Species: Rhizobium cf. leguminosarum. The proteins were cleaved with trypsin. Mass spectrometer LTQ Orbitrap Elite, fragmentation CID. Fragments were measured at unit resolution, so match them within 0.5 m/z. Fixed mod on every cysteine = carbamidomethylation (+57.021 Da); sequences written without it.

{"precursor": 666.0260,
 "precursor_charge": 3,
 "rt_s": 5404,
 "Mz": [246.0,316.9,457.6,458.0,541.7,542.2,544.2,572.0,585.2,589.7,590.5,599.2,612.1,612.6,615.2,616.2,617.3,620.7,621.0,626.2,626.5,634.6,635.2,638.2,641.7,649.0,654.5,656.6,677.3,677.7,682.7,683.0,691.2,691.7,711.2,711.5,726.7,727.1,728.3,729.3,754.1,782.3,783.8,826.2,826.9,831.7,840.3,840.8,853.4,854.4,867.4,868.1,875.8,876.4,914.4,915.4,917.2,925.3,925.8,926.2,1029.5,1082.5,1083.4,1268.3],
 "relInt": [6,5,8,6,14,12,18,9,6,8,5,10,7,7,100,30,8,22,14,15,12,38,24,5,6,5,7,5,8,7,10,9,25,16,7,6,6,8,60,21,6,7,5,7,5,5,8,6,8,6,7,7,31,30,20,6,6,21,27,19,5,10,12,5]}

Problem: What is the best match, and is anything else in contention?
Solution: VIHDFVAANDWIANLAVK - 99%

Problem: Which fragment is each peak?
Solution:
* 246.0 = y2
* 316.9 = y3
* 457.6 = y8^2
* 541.7 = b10^2
* 544.2 = y5
* 572.0 = y10^2
* 599.2 = y11-NH3^2 or y11-H2O^2
* 612.1 = b5
* 615.2 = y6
* 616.2 = y6 isotope
* 626.2 = b11-NH3^2 or b11-H2O^2
* 634.6 = b11^2
* 682.7 = b12-NH3^2 or b12-H2O^2
* 691.2 = b12^2
* 711.2 = b6
* 726.7 = b13^2
* 728.3 = y7
* 729.3 = y7 isotope
* 782.3 = b7
* 783.8 = b14^2
* 840.3 = b15^2
* 853.4 = b8
* 875.8 = b16^2
* 914.4 = y8
* 915.4 = y8 isotope
* 925.8 = b17^2
* 1029.5 = y9
* 1082.5 = b10

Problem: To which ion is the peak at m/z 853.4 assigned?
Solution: m/z 853.4 is b8: the first 8 residues (VIHDFVAA), charge 1+.

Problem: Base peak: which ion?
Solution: The identity of the m/z 615.2 peak is y6: the last 6 residues (ANLAVK), charge 1+.

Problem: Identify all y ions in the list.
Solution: y2, y3, y5, y6, y7, y8, y9 and y10.